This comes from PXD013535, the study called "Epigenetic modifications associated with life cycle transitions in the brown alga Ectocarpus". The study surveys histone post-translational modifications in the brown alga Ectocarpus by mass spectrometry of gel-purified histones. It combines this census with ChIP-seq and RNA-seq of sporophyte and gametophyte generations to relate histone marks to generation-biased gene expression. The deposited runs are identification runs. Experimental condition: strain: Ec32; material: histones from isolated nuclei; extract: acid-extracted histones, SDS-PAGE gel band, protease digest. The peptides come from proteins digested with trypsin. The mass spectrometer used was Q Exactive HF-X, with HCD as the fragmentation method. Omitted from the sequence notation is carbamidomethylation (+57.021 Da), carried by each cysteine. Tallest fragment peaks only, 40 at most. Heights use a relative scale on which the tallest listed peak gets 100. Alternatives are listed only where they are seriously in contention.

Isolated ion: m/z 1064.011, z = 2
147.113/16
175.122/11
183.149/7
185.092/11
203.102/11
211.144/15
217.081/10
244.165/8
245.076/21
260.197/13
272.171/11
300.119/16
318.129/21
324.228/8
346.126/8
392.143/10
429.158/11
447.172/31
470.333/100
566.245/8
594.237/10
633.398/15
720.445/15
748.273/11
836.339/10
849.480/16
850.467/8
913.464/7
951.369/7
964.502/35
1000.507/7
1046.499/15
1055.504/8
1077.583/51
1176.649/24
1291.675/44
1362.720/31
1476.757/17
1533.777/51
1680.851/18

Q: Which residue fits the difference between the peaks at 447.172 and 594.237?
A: The peaks are 147.065 apart, matching phenylalanine (F) with residue mass 147.068.

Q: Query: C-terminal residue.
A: K (lysine).

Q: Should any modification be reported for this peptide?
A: Modifications to report: none.

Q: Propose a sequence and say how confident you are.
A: TTDEFGNADVLDESYPLIK
Confidence in the match: 99%

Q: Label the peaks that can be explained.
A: 147.113 y1; 183.149 int PL-CO; 185.092 b2-H2O; 203.102 b2; 211.144 int PL; 217.081 int TD; 245.076 int DE; 260.197 y2; 300.119 b3-H2O; 318.129 b3; 324.228 int PLI; 346.126 int TDE; 392.143 int DEF; 429.158 b4-H2O; 447.172 b4; 470.333 y4; 566.245 a5; 594.237 b5; 633.398 y5; 748.273 b7-NH3; 836.339 b8; 951.369 b9; 964.502 y8; 1055.504 precursor-NH3++; 1077.583 y9; 1176.649 y10; 1291.675 y11; 1362.720 y12; 1476.757 y13; 1533.777 y14; 1680.851 y15

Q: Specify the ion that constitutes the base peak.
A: m/z 470.333 = y4; the last 4 residues (PLIK), charge 1+.

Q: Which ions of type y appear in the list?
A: y1, y2, y4, y5, y8, y9, y10, y11, y12, y13, y14 and y15.